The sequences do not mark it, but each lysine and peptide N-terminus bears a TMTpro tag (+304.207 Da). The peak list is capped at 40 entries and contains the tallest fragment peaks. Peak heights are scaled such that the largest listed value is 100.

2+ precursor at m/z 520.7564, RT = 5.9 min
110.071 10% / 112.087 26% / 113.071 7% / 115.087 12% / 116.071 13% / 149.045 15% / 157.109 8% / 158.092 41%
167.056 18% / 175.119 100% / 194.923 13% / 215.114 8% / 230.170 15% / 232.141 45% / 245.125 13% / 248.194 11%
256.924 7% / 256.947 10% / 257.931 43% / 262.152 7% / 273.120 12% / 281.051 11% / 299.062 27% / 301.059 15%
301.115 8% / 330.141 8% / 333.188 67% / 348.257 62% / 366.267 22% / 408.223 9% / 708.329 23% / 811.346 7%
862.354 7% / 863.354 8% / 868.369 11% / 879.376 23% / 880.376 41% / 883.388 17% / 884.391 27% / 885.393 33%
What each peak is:
y1	175.119
y3	333.188
y1-NH3	158.092
immonium R-NH3	112.087
b4	708.329
y2-NH3	245.125
b1	408.223
y1-H2O	157.109
int. QGD	301.115
y2	262.152
Proposed peptides:
1) CQGDASR | 0.99
Modified residues: only the fixed ones
Molecular formula: C34[13C]7H70N12[15N]2O15S
Bonds covered: 4 of 6
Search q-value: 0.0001
Protein: Golgi apparatus protein 1 (GLG1, Q92896)
Protein positions: 567-573
Measured neutral mass: 1039.498 Da
Order not fixed by the main ion series: Q2-D4

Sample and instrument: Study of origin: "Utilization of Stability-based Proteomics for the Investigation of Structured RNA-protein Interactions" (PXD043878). The biological material was derived from Homo sapiens. Sample conditions: strain: LNCaP; material: nuclear lysate. Peptides were produced with trypsin as the protease. The spectra come from Orbitrap Exploris 480, and fragmentation was by HCD.